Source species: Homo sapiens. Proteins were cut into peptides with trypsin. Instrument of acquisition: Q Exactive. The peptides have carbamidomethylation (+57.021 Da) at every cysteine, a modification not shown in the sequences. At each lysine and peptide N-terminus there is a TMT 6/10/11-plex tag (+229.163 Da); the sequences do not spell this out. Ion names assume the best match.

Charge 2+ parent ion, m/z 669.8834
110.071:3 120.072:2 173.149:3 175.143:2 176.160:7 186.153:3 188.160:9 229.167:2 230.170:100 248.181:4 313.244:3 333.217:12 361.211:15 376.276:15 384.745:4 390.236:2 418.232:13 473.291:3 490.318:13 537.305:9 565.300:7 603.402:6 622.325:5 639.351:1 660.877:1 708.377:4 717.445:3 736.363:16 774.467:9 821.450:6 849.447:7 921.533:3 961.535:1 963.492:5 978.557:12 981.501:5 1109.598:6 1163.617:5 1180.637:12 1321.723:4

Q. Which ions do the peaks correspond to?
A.
376.28 y1 +K
490.32 y2 +N
603.40 y3 +L
717.45 y4 +N
774.47 y5 +G
921.53 y6 +F
978.56 y7 +G
361.21 b1 +M
418.23 b2 +G
565.30 b3 +F
622.33 b4 +G
736.36 b5 +N
849.45 b6 +L
963.49 b7 +N
473.29 y2-NH3
961.54 y7-NH3
333.22 a1
390.24 a2
537.31 a3
821.45 a6
660.88 precursor-H2O++
230.17 whole tag

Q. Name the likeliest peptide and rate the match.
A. MGFGNLNK (high)

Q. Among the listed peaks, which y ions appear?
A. y1, y2, y3, y4, y5, y6 and y7.